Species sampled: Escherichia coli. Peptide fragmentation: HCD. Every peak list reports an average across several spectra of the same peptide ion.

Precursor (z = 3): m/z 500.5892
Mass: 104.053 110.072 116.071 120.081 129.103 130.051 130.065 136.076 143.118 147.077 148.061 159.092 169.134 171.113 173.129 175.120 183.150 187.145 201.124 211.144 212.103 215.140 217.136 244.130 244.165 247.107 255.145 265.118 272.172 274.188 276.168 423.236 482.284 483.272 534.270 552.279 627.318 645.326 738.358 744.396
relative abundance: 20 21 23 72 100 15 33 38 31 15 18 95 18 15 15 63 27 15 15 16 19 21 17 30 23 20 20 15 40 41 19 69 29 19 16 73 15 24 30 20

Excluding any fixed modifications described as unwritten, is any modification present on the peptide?
No, nothing to report.

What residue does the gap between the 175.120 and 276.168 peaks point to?
Here the gap is 101.048, a match for threonine (T) with its residue mass of 101.048.

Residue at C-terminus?
Arginine, i.e. R.

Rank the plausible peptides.
EYLKEVWEFTR
Reliability: confident

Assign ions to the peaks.
- 120.081: immonium F
- 136.076: immonium Y
- 159.092: immonium W
- 175.120: y1
- 265.118: a2
- 276.168: y2
- 423.236: y3
- 534.270: y4-H2O
- 552.279: y4
- 645.326: b5-H2O
- 738.358: y5
- 744.396: b6-H2O